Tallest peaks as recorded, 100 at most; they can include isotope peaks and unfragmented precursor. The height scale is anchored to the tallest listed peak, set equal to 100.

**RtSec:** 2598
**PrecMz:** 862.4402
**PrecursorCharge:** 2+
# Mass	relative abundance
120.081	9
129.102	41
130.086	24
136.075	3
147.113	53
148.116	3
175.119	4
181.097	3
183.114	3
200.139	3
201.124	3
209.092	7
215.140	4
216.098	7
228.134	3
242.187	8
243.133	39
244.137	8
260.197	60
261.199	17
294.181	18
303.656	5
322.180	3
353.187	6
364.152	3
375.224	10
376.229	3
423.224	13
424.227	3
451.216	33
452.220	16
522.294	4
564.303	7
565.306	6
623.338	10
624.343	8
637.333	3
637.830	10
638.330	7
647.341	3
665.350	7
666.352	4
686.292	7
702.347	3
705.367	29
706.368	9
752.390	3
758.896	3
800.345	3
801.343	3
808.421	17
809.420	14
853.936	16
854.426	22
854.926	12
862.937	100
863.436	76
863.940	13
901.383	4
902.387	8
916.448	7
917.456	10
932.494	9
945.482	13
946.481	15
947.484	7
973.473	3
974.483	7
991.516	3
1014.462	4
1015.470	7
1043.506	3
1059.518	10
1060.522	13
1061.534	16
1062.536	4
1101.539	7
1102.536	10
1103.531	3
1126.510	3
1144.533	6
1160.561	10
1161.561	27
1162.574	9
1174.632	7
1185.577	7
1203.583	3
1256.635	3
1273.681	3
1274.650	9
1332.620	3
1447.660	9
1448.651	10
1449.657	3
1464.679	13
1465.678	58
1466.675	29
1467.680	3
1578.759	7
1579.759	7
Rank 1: [Gln->pyro-Glu]-QPLELTNHGQTFDIK (99%)
PTMs: cyclisation to pyroglutamate on the N-terminus
Molecular formula: C77H118N20O25
Matched intensity: 51%
Neutral mass: 1722.866 Da
Ions assigned: imm. F 120.081, y1-H2O 129.102, y1-NH3 130.086, y1 147.113, y1 isotope 148.116, a2 181.097, b2 209.092, internal-LT 215.140, internal-TN 216.098, y2-H2O 242.187, internal-LE 243.133, internal-LE isotope 244.137, y2 260.197, y2 isotope 261.199, a3 294.181, b3 322.180, internal-TFD 364.152, y3 375.224, y3 isotope 376.229, a4 423.224, a4 isotope 424.227, b4 451.216, b4 isotope 452.220, y4 522.294, b5 564.303, y5 623.338, y11^2+ 637.333, b6-H2O 647.341, b6 665.350, b6 isotope 666.352, y7 808.421, y7 isotope 809.420, precursor-NH3^2+ 853.936, b8 916.448, y8 945.482, y8 isotope 946.481, y8 2nd isotope 947.484, b9 973.473, y9 1059.518, y9 isotope 1060.522, y9 2nd isotope 1061.534, y9 3rd isotope 1062.536, b10 1101.539, y10 1160.561, y11-NH3 1256.635, b12-NH3 1332.620, b13-NH3 1447.660, b13-NH3 isotope 1448.651, b13-NH3 2nd isotope 1449.657, b13 1464.679

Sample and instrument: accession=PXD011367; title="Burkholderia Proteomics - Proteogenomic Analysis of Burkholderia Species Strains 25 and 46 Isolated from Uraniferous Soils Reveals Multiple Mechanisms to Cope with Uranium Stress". The sample originates from Burkholderia sp. H5.7(2011). Experimental condition: strain: SRS-46; genome: SAMN08567954; material: cells; treatment: untreated (no uranium); dose: 0 µM uranium; time: 1 day; medium: 4 M medium with 0.04% yeast extract. The peptides come from proteins digested with trypsin. The instrument in this experiment was Q Exactive.